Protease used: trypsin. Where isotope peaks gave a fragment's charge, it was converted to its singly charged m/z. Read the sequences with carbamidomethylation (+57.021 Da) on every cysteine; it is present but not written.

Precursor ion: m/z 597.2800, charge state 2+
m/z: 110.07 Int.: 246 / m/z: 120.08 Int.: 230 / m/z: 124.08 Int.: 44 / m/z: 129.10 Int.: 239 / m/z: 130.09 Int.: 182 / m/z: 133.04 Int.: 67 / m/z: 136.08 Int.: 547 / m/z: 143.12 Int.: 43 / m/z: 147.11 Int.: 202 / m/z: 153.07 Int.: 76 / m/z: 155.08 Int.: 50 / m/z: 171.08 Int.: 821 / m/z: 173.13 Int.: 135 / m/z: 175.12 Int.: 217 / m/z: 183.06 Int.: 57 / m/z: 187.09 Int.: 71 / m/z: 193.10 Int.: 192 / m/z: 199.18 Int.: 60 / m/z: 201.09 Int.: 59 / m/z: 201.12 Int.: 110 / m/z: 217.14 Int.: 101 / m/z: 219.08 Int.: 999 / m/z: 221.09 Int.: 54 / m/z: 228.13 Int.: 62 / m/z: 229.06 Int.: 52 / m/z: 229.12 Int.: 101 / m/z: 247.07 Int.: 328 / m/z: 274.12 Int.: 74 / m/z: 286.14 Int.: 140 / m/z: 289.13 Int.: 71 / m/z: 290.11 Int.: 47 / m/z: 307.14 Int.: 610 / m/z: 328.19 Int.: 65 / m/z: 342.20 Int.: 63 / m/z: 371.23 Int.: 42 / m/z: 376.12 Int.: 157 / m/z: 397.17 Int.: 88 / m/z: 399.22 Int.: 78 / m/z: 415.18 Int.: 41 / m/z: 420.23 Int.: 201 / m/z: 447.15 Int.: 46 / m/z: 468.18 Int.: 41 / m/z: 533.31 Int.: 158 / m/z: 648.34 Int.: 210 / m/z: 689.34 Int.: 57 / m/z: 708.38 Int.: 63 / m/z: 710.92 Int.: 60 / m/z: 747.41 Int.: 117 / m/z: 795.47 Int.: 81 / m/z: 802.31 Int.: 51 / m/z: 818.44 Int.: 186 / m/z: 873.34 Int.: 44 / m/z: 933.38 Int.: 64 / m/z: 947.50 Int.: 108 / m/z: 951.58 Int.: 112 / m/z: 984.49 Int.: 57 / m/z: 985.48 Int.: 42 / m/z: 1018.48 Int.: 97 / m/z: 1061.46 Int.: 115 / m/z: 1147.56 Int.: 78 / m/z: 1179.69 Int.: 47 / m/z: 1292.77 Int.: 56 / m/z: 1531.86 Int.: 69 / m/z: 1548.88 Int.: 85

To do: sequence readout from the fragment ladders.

The neutral mass of the precursor (m/z 597.2800, 2+) is 1192.545 Da.

The y series goes from the C-terminus, and its starting value is water plus a proton (19.018):
y1 147.11: +128.09 = K
y2 307.14: +160.03 = C(+57.02)
y3 420.23: +113.09 = L/I
y4 533.31: +113.08 = L/I
y5 648.34: +115.03 = D
y6 747.41: +99.07 = V
y7 818.44: +71.03 = A
y8 947.50: +129.06 = E
Remainder from the last y ion to MH+: 246.05 = tentatively D + M, order unknown

We read the b series from the N-terminus, starting from a proton (1.007):
b2 247.07: +246.06 = tentatively D + M, order unknown
b3 376.12: +129.05 = E
b4 447.15: +71.03 = A

That gives {246.06}EAVDLLCK; these steps do not settle the rest. Any L could be I.

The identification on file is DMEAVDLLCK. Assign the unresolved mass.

- DM: calculated 246.067, observed 246.06
Whole peptide: calculated 1192.547 Da, measured 1192.545.

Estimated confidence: high
Explained peaks: 219.08 a2, 307.14 y2, 247.07 b2, 129.10 y1-H2O, 648.34 y5, 147.11 y1, 420.23 y3, 818.44 y7, 130.09 y1-NH3, 533.31 y4, 376.12 b3, 286.14 int AVD, 747.41 y6, 947.50 y8, 399.22 int AVDL, 289.13 y2-H2O, 133.04 imm C(cam), 328.19 int VDL, 342.20 int DLL, 229.06 b2-H2O, 290.11 y2-NH3, 447.15 b4, 415.18 int EAVD